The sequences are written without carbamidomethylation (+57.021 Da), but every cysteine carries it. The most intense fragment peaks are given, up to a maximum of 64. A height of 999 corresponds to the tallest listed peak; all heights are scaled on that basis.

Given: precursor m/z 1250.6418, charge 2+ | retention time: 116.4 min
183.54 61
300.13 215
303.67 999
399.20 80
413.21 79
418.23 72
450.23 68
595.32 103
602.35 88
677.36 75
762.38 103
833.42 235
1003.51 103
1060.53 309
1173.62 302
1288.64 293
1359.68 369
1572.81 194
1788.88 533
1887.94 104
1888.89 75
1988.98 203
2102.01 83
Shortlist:
1. VNGQLTVSENVADLGGLACALEAAK - 99%
Matched intensity: 71%
Precursor neutral mass: 2499.269 Da
Assigned peaks: 1788.88: y18, 1359.68: y14, 1060.53: y11, 1173.62: y12, 1288.64: y13, 833.42: y8, 300.13: internal NGQ, 1988.98: y20, 1572.81: y16, 1887.94: y19, 762.38: y7, 1003.51: y10, 595.32: b6-H2O, 602.35: y6, 399.20: b4, 413.21: internal NGQL, 418.23: y4

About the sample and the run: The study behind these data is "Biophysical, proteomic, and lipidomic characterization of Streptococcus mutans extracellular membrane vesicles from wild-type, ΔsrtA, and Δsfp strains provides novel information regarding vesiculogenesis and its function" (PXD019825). Origin (species): Streptococcus mutans serotype C. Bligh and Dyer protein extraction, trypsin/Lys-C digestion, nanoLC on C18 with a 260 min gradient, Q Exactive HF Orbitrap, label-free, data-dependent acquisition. The sample: material: cytoplasmic membrane; medium: Terleckyj defined medium; genotype: wild type. Proteolytic enzyme: trypsin. Instrument: Q Exactive HF.